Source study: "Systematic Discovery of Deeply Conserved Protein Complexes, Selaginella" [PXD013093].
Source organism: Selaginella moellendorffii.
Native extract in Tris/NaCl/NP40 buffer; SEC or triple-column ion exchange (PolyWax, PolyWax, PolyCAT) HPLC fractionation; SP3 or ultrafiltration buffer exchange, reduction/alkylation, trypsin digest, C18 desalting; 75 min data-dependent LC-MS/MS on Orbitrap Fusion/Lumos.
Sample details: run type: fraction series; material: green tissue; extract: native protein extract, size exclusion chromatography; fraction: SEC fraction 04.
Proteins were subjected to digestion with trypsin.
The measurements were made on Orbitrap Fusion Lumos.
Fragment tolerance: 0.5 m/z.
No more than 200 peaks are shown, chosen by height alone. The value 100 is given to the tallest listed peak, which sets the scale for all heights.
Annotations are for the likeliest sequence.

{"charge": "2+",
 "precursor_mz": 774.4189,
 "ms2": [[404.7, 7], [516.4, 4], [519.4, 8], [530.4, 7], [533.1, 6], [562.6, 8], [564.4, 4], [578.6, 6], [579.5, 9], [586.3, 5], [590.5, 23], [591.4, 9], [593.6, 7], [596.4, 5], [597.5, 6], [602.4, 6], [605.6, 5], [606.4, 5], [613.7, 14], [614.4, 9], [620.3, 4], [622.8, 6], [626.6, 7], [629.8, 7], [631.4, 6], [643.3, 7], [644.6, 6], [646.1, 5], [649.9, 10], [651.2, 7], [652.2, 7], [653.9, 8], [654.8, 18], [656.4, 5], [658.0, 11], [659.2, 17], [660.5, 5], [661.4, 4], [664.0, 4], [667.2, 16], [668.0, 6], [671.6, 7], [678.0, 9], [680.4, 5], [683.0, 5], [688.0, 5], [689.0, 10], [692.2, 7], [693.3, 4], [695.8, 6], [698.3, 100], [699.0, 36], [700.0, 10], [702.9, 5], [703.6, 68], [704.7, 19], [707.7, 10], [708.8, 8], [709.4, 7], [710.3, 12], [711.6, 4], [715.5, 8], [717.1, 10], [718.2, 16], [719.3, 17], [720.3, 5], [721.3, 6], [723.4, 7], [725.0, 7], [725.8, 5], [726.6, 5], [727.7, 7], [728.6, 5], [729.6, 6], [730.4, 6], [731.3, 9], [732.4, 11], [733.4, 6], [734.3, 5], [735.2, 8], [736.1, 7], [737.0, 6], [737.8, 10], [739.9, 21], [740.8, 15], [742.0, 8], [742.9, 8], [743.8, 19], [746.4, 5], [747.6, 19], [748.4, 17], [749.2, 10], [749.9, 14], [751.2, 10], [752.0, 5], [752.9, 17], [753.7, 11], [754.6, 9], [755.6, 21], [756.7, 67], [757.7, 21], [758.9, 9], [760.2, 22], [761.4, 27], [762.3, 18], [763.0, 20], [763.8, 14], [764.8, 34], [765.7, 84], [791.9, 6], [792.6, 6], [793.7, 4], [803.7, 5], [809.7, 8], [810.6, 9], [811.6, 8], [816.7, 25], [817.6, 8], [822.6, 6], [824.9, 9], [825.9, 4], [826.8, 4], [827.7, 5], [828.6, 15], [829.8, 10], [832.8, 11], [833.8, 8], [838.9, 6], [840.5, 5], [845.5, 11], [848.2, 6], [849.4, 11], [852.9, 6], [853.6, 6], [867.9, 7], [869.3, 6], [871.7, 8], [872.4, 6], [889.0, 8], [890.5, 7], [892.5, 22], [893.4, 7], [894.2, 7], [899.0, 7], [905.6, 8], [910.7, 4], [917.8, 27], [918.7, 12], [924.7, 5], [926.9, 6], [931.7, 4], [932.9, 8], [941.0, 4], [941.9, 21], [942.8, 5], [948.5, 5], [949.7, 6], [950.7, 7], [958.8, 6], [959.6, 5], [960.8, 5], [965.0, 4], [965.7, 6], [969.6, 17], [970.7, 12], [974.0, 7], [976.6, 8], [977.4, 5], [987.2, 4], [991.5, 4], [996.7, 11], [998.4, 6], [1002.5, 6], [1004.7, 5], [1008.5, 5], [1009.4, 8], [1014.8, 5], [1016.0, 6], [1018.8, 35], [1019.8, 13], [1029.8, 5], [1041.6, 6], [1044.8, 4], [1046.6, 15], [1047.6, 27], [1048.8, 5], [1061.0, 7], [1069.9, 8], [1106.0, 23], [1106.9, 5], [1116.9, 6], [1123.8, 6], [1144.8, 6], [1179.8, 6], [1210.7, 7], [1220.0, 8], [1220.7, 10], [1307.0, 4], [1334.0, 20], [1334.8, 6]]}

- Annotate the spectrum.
  519.4 y5
530.4 b5
590.5 y6
591.4 y6 M+1
614.4 b6-NH3
631.4 b6
703.6 y7
704.7 y7 M+1
715.5 b7-NH3
718.2 y14++
765.7 precursor-H2O++
816.7 y8
827.7 b8-H2O
828.6 b8-NH3
829.8 b8-NH3 M+1
845.5 b8
917.8 y9
918.7 y9 M+1
958.8 b9
1018.8 y10
1019.8 y10 M+1
1029.8 b10
1144.8 b11
1220.0 y12
1334.0 y13
1334.8 y13 M+1

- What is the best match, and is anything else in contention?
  {"ITNNSTTIIADVASK": "99%"}

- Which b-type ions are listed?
  b5, b6, b8, b9, b10 and b11.

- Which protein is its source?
  RuBisCO large subunit-binding protein subunit alpha, chloroplastic (SELMODRAFT_104038, D8RRA0), residues 329 to 343.

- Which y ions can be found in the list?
  y5, y6, y7, y8, y9, y10, y12, y13 and y14.